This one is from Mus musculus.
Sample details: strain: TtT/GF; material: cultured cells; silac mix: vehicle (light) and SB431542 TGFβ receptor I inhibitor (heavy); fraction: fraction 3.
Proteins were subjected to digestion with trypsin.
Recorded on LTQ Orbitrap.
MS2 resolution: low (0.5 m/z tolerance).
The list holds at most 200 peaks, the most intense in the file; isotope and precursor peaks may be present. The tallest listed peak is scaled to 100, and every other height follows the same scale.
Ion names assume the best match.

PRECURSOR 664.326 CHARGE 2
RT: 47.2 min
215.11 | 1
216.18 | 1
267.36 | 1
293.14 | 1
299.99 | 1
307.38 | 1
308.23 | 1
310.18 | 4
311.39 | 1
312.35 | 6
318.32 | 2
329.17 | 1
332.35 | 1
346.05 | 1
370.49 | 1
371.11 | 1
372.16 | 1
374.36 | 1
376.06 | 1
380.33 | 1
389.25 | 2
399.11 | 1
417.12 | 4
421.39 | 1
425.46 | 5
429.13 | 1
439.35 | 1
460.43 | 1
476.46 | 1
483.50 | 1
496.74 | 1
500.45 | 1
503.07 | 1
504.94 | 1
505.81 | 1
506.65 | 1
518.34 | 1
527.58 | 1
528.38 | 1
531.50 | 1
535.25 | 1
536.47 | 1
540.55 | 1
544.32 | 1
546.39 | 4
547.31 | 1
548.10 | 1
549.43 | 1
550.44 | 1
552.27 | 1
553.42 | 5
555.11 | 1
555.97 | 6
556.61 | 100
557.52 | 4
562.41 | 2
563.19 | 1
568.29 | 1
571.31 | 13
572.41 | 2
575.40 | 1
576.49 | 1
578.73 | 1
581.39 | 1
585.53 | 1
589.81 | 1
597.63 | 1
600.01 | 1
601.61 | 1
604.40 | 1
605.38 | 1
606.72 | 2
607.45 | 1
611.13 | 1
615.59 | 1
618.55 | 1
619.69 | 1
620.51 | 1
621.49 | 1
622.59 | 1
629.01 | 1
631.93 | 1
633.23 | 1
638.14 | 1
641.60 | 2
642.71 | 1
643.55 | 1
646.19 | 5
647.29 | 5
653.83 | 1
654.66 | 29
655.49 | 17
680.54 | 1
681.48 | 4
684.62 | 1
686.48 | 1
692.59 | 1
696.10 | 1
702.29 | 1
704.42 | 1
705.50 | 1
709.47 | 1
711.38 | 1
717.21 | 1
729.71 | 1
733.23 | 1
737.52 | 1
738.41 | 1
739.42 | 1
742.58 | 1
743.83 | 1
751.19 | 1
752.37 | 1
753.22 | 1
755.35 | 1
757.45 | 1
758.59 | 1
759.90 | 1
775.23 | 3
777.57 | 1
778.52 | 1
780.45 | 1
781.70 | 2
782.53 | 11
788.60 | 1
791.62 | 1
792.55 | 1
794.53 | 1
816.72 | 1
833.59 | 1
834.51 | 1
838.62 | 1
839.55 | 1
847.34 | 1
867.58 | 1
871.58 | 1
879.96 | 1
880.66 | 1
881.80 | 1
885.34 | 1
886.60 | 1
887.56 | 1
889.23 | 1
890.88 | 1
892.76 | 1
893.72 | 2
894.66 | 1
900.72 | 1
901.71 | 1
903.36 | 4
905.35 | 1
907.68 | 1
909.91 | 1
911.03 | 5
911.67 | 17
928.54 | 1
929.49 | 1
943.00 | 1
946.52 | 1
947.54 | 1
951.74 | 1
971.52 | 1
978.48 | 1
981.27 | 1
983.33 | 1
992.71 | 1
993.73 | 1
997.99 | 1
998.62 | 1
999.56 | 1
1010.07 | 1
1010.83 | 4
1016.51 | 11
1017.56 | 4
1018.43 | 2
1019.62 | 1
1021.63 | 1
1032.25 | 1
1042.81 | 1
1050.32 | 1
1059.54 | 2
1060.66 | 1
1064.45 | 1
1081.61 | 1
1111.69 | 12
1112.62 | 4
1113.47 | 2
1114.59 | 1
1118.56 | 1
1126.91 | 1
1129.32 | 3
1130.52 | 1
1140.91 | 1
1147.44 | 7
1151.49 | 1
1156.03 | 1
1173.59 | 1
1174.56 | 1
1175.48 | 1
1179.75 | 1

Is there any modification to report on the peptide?
Yes, a heavy SILAC label on R11.

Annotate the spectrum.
[(312.35, "y2+"), (417.12, "b4+"), (425.46, "y3+"), (546.39, "b5+"), (547.31, "b5+ iso1"), (553.42, "y4+"), (571.31, "y9++"), (681.48, "y5+"), (775.23, "b7+"), (782.53, "y6+"), (903.36, "b8+"), (911.67, "y7+"), (1010.83, "y8+"), (1016.51, "b9+"), (1017.56, "b9+ iso1"), (1147.44, "b10+")]

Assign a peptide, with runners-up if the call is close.
ADMVETQQLMR[Label:13C(6)]
Certainty: very strong
Next best: none

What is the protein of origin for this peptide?
EH domain-containing protein 2 (Ehd2, Q8BH64), residues 221 to 231.

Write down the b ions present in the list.
b4, b5, b7, b8, b9 and b10.

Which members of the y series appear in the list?
y2, y3, y4, y5, y6, y7, y8 and y9.